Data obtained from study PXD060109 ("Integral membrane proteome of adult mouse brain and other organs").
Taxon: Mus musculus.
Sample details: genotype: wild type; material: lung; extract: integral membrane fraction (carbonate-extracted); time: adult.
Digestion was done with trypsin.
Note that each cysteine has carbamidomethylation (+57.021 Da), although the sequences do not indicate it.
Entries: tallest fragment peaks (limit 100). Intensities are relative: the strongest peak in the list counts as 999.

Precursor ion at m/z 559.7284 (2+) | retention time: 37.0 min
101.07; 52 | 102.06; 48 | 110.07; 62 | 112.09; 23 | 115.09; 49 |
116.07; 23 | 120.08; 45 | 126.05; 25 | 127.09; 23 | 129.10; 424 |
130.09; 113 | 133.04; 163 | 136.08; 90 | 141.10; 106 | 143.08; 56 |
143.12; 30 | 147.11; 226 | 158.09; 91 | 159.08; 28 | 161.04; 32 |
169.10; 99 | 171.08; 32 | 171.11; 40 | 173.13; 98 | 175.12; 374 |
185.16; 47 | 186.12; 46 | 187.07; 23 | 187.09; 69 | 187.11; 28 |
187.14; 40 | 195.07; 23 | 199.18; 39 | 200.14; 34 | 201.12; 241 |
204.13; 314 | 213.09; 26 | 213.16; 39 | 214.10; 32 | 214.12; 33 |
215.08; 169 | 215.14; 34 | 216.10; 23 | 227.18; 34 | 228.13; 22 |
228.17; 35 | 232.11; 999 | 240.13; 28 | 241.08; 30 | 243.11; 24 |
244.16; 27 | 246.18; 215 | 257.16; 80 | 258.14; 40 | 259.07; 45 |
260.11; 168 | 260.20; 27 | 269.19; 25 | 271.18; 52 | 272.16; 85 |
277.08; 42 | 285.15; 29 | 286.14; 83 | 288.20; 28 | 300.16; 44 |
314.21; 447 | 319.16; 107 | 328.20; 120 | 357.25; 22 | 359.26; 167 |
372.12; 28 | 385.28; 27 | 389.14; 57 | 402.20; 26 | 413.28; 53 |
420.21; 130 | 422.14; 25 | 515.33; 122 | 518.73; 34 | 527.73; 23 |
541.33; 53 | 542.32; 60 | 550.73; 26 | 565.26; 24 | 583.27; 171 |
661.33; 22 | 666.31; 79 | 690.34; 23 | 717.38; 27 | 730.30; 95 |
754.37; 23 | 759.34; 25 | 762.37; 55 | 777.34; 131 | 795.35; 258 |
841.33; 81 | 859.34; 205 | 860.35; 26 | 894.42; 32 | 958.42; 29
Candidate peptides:
  CVEM(+15.99)YTDGK | 0.99
Modifications: oxidation on M4
Mass error: +0.2 ppm
Share of listed intensity explained: 46%
Protein's organism: Mus musculus
Observed mass: 1117.442 Da
Peak labels:
102.06	imm(E)
129.10	y1-H2O+
130.09	y1-NH3+
133.04	a1+
136.08	imm(Y)
147.11	y1+
186.12	y2-H2O+
187.11	y2-NH3+
204.13	y2+
232.11	a2+
260.11	b2+
319.16	y3+
389.14	b3+
402.20	y4-H2O+
420.21	y4+
550.73	precursor-H2O++
565.26	y5-H2O+
583.27	y5+
666.31	y6-CH4SO+
730.30	y6+
795.35	y7-CH4SO+
841.33	y7-H2O+
859.34	y7+
894.42	y8-CH4SO+
958.42	y8+